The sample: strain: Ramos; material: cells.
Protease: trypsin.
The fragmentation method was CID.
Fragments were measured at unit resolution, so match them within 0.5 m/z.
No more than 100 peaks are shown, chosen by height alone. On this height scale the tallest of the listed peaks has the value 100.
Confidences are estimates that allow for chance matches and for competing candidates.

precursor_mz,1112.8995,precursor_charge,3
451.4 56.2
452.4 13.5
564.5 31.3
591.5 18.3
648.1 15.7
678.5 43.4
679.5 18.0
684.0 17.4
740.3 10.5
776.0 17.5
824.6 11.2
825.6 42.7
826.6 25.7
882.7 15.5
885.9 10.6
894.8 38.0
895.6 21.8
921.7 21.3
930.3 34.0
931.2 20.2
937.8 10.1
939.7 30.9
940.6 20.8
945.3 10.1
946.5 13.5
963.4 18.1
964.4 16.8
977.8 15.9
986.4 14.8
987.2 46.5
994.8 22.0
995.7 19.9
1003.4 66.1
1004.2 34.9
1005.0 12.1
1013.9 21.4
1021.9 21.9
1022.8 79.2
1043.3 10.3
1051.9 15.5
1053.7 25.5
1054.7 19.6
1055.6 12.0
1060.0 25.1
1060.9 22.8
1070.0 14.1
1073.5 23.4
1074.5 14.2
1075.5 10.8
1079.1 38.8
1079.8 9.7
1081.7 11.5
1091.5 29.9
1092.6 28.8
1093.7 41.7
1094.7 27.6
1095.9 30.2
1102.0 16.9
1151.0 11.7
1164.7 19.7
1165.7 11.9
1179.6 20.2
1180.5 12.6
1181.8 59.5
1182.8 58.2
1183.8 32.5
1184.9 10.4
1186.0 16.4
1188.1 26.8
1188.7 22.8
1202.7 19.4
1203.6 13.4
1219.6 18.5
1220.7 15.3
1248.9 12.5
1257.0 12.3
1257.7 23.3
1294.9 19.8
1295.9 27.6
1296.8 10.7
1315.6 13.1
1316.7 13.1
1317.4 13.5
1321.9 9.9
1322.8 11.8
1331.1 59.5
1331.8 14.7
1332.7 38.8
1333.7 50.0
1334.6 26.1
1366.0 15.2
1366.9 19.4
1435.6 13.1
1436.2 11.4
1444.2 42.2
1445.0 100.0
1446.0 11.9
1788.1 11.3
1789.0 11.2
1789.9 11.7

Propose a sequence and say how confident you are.
TSGSDEEQEGAGAINQNVALAIAGNNFNLK(+304.21)
Estimated probability: 0.99

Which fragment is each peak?
1003.4: y16++ or b10-NH3
1181.8: y8
451.4: y1
678.5: y3
825.6: y4
1093.7: y7-NH3
1332.7: b14
894.8: b18++
930.3: b19++
564.5: y2
939.7: y5
1091.5: b11
1094.7: y7-NH3 isotope
1188.1: y21++
826.6: y4 isotope
1053.7: y6
1060.0: y17++
1073.5: b11-H2O
921.7: y5-H2O
940.6: y5 isotope
1294.9: y9
1164.7: y8-NH3
1054.7: y6 isotope
1219.6: b13
591.5: y8++
963.4: b9
679.5: y3 isotope
648.1: y9++
1220.7: b13 isotope
1366.0: y10
452.4: y1 isotope
946.5: b9-NH3 or y15++
1315.6: b14-NH3
1165.7: y8-NH3 isotope